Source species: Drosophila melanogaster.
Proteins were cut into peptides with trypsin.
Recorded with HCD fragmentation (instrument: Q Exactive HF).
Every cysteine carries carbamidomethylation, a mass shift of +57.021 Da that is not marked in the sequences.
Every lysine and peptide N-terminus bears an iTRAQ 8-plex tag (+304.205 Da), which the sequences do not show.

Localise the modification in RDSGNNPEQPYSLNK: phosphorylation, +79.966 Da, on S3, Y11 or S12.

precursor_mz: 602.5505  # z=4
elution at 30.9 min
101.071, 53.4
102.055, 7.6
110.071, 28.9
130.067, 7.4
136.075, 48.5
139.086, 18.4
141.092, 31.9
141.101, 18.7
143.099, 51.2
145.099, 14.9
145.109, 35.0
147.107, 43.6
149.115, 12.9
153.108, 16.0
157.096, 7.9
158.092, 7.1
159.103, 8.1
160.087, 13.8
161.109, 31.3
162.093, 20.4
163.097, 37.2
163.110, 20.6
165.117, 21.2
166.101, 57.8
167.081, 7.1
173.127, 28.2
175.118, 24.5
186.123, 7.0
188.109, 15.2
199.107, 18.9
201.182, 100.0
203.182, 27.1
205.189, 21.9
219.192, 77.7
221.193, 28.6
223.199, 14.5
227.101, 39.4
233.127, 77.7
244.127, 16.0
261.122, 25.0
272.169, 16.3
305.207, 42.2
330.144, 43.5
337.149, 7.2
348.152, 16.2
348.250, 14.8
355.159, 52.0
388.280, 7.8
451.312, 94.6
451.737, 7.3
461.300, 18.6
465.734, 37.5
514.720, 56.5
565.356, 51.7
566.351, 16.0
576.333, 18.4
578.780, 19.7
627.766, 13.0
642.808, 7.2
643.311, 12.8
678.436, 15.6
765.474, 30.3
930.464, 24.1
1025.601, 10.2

Site assignment: S3 (RDS[+79.9663]GNNPEQPYSLNK). ion(s): b6 2+ at 514.720 and b8 2+ at 627.766 | fits: S3 | does not fit: Y11. Compatible with b6 2+ at 514.720, b8 2+ at 627.766 and y4 at 765.474: S3. Not compatible: S12.

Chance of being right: 99%
Ion assignments:
| m/z | ion |
|---|---|
| 451.312 | y1 |
| 565.356 | y2 |
| 678.436 | y3 |
| 765.474 | y4 |
| 576.333 | b2 |
| 514.720 | b6 2+ |
| 627.766 | b8 2+ |
| 930.464 | b6-H3PO4 |
| 465.734 | b6-H3PO4 2+ |
| 578.780 | b8-H3PO4 2+ |
| 642.808 | b9-H3PO4 2+ |
| 337.149 | PEQ-H2O internal |
| 348.152 | PYS internal |
| 355.159 | PEQ internal |
| 101.071 | immonium Q |
| 102.055 | immonium E |
| 136.075 | immonium Y |
| 305.207 | whole tag |